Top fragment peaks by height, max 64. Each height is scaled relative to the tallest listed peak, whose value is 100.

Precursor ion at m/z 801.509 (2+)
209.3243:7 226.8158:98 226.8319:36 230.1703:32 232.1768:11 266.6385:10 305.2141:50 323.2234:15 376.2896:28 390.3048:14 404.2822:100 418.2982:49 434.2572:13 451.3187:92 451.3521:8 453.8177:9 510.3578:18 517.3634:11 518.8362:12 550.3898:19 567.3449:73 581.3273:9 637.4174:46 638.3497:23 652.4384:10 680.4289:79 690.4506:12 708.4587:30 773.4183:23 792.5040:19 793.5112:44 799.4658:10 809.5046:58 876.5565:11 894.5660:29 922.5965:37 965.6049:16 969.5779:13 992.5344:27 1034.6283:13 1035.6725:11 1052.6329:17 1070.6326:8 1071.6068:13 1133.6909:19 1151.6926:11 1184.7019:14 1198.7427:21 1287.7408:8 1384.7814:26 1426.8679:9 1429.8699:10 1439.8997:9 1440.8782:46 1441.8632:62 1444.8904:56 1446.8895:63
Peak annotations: 305.2141 = cleaved tag | 376.2896 = a1 | 404.2822 = b1 | 451.3187 = y1 | 550.3898 = y2 | 567.3449 = b2 | 637.4174 = y3 | 652.4384 = a3 | 680.4289 = b3 | 690.4506 = y4-H2O | 708.4587 = y4 | 792.5040 = prec-H2O^2+ | 793.5112 = b4 | 809.5046 = y5 | 876.5565 = b5-H2O | 894.5660 = b5 | 922.5965 = y6 | 965.6049 = b6 | 1034.6283 = b7-H2O | 1035.6725 = y7 | 1052.6329 = b7 | 1133.6909 = b8-H2O | 1151.6926 = b8 | 1198.7427 = y8
Proposed sequence: (+304.21)-VYIITASVK(+304.21)
Confidence: very strong, 99%
Formula: C63[13C]14H130N12[15N]4O19
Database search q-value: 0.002
Precursor neutral mass: 1601.003 Da
Residues the ladder does not order: none

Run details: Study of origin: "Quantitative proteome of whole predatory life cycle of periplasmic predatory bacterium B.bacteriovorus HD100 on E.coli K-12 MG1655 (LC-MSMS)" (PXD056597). The sample analysed here came from Bdellovibrio bacteriovorus HD100. Cleavage enzyme: trypsin. Acquired on Orbitrap Fusion Lumos.